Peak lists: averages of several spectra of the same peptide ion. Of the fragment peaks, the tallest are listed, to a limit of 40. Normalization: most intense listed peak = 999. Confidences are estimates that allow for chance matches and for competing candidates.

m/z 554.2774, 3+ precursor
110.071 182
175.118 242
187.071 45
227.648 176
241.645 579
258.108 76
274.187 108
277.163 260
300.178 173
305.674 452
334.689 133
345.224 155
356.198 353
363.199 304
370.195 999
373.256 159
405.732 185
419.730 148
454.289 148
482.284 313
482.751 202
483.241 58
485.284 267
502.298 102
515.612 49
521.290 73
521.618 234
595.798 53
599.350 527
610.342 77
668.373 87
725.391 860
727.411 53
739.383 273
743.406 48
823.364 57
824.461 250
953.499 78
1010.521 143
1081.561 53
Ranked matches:
1. [iTRAQ4plex]-TVHAGEVGS[Phospho]PEVVR, 99%
Modified residues: an iTRAQ 4-plex tag on the N-terminus and phosphorylation on S9
Chemical formula: C65[13C]3H114N20[15N]O25P
Calculated monoisotopic mass: 1659.8103 Da
Intensity explained: 86%
Cleavages seen: 11 of 13
Taxon: Mus musculus
Order not shown by the fragments: T1-V2, G8-S9
Labelled peaks: 175.118 is y1; 274.187 is y2; 373.256 is y3; 502.298 is y4; 599.350 is y5; 300.178 is y5++; 823.364 is y7; 345.224 is b2; 482.284 is b3; 241.645 is b3++; 277.163 is b4++; 610.342 is b5; 305.674 is b5++; 739.383 is b6; 370.195 is b6++; 419.730 is b7++; 668.373 is y6-H3PO4; 334.689 is y6-H3PO4++; 725.391 is y7-H3PO4; 363.199 is y7-H3PO4++; 824.461 is y8-H3PO4; 953.499 is y9-H3PO4; 1010.521 is y10-H3PO4; 1081.561 is y11-H3PO4; 482.751 is b9-H3PO4++; 595.798 is b11-H3PO4++; 454.289 is a3; 521.618 is parent-H3PO4+++; 187.071 is int GE; 258.108 is int AGE; 110.071 is imm(H)

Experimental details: The sample comes from Mus musculus. MS/MS fragmentation: HCD.